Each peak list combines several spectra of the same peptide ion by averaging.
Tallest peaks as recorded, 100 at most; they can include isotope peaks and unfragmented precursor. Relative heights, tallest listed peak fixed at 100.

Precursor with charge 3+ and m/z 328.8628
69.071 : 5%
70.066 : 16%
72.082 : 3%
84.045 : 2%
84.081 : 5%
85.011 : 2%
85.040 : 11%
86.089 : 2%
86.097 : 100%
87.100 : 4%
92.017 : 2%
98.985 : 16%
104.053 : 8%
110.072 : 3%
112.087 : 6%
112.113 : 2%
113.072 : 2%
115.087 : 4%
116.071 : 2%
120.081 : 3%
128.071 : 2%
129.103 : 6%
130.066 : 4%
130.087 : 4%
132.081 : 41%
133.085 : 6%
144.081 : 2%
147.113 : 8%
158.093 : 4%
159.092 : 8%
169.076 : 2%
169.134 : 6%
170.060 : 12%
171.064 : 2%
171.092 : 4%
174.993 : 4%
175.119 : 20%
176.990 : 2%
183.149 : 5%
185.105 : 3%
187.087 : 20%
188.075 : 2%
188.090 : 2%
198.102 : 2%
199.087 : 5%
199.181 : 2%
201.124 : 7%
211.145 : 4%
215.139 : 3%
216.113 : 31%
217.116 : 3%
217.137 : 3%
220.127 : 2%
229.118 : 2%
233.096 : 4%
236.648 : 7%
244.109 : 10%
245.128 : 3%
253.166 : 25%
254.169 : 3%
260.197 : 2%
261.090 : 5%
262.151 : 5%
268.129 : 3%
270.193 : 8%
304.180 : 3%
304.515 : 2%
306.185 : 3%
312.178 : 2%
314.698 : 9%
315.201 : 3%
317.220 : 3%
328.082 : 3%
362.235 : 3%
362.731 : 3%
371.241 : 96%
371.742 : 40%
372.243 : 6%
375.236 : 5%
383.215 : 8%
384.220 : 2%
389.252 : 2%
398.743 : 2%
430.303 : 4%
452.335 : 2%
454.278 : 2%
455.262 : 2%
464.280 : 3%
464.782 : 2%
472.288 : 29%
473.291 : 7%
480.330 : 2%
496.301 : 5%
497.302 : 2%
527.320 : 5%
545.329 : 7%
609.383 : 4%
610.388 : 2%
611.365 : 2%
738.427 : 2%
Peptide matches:
  GWLRPISR, probability 99%
PTMs: none; Molecular formula: C45H73N15O10; Explained intensity: 58%; Bonds covered: 7 of 7; Protein: Galactofuranose transporter ATP-binding protein YtfR (ytfR, Q6BEX0); Protein positions: 368-375; Species: Escherichia coli
Annotated peaks:
* 175.119 = y1
* 262.151 = y2
* 375.236 = y3
* 472.288 = y4
* 236.648 = y4++
* 314.698 = y5++
* 371.241 = y6++
* 464.280 = y7++
* 244.109 = b2
* 158.093 = y1-NH3
* 245.128 = y2-NH3
* 454.278 = y4-H2O
* 455.262 = y4-NH3
* 611.365 = y5-NH3
* 306.185 = y5-NH3++
* 362.235 = y6-H2O++
* 362.731 = y6-NH3++
* 216.113 = a2
* 183.149 = internal PI-CO
* 201.124 = internal IS
* 211.145 = internal PI
* 270.193 = internal LR
* 480.330 = internal LRPI
* 70.066 = imm(P)
* 86.097 = imm(L/I)
* 112.087 = imm(R-NH3)
* 159.092 = imm(W)
* 87.100 = imm(L/I) M+1
* 217.116 = a2 M+1
* 315.201 = y5++ M+1
* 371.742 = y6++ M+1
* 372.243 = y6++ M+2
* 464.782 = y7++ M+1
* 473.291 = y4 M+1

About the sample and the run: The sample is from Escherichia coli. Peptides were fragmented with HCD.